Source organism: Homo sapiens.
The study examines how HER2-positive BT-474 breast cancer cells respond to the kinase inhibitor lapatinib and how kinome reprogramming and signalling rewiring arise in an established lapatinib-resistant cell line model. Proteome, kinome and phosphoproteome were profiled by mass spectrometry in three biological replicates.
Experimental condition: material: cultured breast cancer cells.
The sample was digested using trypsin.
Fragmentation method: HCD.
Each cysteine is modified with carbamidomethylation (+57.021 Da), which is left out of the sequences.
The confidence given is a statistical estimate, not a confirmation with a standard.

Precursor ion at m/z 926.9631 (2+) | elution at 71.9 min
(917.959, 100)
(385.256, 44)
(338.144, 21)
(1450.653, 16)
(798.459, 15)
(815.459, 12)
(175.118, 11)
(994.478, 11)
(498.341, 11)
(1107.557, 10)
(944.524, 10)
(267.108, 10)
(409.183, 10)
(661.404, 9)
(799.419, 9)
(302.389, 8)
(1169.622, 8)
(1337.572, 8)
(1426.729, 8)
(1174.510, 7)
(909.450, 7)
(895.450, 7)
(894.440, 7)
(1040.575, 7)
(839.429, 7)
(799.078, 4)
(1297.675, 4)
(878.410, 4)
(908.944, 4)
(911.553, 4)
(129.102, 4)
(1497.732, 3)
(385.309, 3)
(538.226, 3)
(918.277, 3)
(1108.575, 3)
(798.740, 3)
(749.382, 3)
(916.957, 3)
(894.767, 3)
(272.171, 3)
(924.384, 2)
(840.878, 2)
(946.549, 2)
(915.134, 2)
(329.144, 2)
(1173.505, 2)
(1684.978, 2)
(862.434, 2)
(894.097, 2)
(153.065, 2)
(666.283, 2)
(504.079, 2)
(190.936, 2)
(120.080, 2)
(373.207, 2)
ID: [+42.0106]-AGGGAAEQEELHYIPIR
Match confidence: 99%
Formula: C81H125N23O27
Calculated mass: 1851.9115 Da
Matched intensity: 67%
Cleavages seen: 11 of 16
Protein's organism: Homo sapiens
Measured neutral mass: 1851.912 Da
Stretches of unproven order: A1-A5, P15-I16
Identified fragments:
b2-H2O: 153.065
y1: 175.118
b4-H2O: 267.108
internal AEQ: 329.144
b5-H2O: 338.144
y3: 385.256
b6-H2O: 409.183
y4: 498.341
b7-H2O: 538.226
y5: 661.404
b8-H2O: 666.283
y12++: 749.382
y6: 798.459
y7: 911.553
prec-H2O++: 917.959
b10-H2O: 924.384
y8: 1040.575
y9: 1169.622
b12-H2O: 1174.510
y10: 1297.675
b13-H2O: 1337.572
y11: 1426.729
b14-H2O: 1450.653